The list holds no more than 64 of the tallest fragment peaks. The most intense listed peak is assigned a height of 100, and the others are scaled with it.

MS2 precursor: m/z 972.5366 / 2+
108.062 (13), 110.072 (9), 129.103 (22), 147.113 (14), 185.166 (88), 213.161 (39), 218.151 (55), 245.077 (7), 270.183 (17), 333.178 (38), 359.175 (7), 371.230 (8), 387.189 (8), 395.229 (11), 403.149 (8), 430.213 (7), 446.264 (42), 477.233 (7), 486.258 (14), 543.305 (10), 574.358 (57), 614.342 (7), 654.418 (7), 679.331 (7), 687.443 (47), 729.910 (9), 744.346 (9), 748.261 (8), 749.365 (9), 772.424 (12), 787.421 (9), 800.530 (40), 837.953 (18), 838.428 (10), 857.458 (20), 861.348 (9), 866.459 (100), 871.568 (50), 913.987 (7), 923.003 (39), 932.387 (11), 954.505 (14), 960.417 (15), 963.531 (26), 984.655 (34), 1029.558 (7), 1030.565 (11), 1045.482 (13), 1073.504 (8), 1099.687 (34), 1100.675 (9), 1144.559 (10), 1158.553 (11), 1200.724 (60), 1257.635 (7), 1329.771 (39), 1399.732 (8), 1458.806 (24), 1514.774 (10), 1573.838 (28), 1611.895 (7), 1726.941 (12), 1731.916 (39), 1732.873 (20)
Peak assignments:
129.103  y1-H2O
147.113  y1
185.166  a2
213.161  b2
218.151  y2
245.077  int DE
270.183  b3
333.178  y3
371.230  b4
387.189  int IGTD
403.149  int GTDE
446.264  y4
486.258  b5
574.358  y5
687.443  y6
729.910  y13++
744.346  b7
787.421  y14++
800.530  y7
837.953  y15++
857.458  y16-H2O++
866.459  y16++
871.568  y8
913.987  y17-H2O++
923.003  y17++
960.417  b9
963.531  parent-H2O++
984.655  y9
1073.504  b10
1099.687  y10
1200.724  y11
1257.635  b12
1329.771  y12
1458.806  y13
1573.838  y14
1611.895  b15
1731.916  y16
Rank 1: VIGTDEETDLALLKIDAK
Chance of being right: 99%
Mods: none; Calculated monoisotopic mass: 1943.0463 Da; Precursor mass error: +6.4 ppm; Intensity explained: 80%; Bonds covered: 17 of 17; Organism: Nitratidesulfovibrio vulgaris; Residues whose order the peaks leave open: none

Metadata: The study's record names Nitratidesulfovibrio vulgaris str. Hildenborough and Methanococcus maripaludis S2. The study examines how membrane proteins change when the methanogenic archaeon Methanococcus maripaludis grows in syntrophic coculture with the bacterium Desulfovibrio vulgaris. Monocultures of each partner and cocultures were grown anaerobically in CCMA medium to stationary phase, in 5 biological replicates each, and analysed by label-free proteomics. Sample conditions: material: whole cells; medium: CCMA medium, anaerobic, 37 °C; time: stationary phase. Digested with trypsin. Acquisition details: instrument Orbitrap Exploris 480, fragmentation HCD.